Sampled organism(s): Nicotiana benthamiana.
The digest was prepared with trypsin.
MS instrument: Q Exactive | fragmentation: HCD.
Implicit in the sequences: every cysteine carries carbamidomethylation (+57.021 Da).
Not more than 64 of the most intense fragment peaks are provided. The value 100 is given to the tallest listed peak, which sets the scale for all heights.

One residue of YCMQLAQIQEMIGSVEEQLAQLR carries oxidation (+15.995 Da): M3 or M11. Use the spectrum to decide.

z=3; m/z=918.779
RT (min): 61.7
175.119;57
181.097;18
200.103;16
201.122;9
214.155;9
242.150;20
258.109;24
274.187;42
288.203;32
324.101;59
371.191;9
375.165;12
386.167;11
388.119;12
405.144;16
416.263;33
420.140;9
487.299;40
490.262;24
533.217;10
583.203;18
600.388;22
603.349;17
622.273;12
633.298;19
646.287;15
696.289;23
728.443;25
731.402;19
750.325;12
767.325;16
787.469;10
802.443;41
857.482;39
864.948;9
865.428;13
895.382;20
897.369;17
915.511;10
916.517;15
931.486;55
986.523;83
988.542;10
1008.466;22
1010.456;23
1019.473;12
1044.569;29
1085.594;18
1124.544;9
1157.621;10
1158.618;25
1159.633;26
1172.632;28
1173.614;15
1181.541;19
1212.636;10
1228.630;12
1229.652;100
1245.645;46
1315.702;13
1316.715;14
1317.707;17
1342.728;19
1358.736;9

The site turns out to be M11: YCMQLAQIQEM(+15.99)IGSVEEQLAQLR. M11 fits b5 at 696.289, b7 at 895.382 and b8 at 1008.466; the alternative, M3, fails to.

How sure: 99%
What each peak is: 1229.652 is y11, 986.523 is y8, 324.101 is b2, 175.119 is y1, 487.299 is y4, 857.482 is y7, 416.263 is y3, 288.203 is y2, 1172.632 is y10, 728.443 is y6, 258.109 is QE internal, 696.289 is b5, 1008.466 is b8, 600.388 is y5, 242.150 is QL internal, 895.382 is b7, 1342.728 is y12, 583.203 is b4, 1085.594 is y9, 200.103 is AQ internal, 767.325 is b6, 405.144 is QEM(+15.99) internal, 865.428 is y15-NH3++, 1212.636 is y11-NH3, 214.155 is QL-CO internal, 371.191 is IQE internal, 420.140 is CMQ internal
Apparently also in the isolation window: YCGQLQM(+15.99)IQEQISNLEAQITDVR, 3+, precursor 918.45. Ions: 274.187 is y2, 490.262 is y4, 603.349 is y5, 731.402 is y6, 750.325 is b6, 802.443 is y7, 931.486 is y8, 1044.569 is y9, 1158.618 is y10, 1245.645 is y11, 1358.736 is y12